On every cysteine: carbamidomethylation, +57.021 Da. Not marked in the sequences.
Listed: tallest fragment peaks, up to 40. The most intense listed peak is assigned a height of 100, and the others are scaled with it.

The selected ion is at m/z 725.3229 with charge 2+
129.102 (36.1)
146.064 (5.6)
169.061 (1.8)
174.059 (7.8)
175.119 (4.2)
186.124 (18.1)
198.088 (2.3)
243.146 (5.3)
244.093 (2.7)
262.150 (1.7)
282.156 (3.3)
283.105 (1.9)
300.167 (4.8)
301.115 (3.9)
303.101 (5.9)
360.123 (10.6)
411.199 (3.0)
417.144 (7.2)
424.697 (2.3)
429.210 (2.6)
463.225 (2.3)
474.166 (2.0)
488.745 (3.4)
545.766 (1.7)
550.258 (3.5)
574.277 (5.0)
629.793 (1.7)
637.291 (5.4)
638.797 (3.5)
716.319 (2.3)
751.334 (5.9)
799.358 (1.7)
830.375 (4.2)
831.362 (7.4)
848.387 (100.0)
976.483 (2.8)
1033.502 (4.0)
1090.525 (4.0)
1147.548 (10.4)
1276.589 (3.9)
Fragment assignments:
175.119: y1 +R
262.150: y2 +S
463.225: y4 +SN
550.258: y5 +S
637.291: y6 +S
751.334: y7 +N
848.387: y8 +P
424.697: y8++
976.483: y9 +K
488.745: y9++
1033.502: y10 +G
1090.525: y11 +G
545.766: y11++
1147.548: y12 +G
574.277: y12++
1276.589: y13 +E
638.797: y13++
174.059: b1 +[Acetyl]-M
303.101: b2 +E
360.123: b3 +G
417.144: b4 +G
474.166: b5 +G
830.375: y8-H2O
831.362: y8-NH3
629.793: y13-H2O++
146.064: a1
716.319: precursor-H2O++
186.124: int GK
243.146: int GGK
244.093: int EGG
300.167: int GGGK
301.115: int EGGG
Best hit: [Acetyl]-MEGGGKPNSSSNSR [high]
Modifications: acetylation on the N-terminus
Formula: C55H92N20O24S
Monoisotopic mass: 1448.6314 Da
Precursor error: -0.1 ppm
Protein: Potassium/sodium hyperpolarization-activated cyclic nucleotide-gated channel 1 (HCN1, O60741)
Residues: 1-14
Species: Homo sapiens
Observed mass: 1448.631 Da
Order taken from the database: S11-N12

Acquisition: The biological material was derived from Homo sapiens. Experimental condition: clinical group: histologically normal; time: adult; material: frontal cortex; extract: basic reversed-phase peptide fractionation; method: basic reversed-phase fractionation, LTQ Orbitrap Elite; fraction: 10. Proteins were proteolysed with trypsin. Precursor fragmentation: HCD.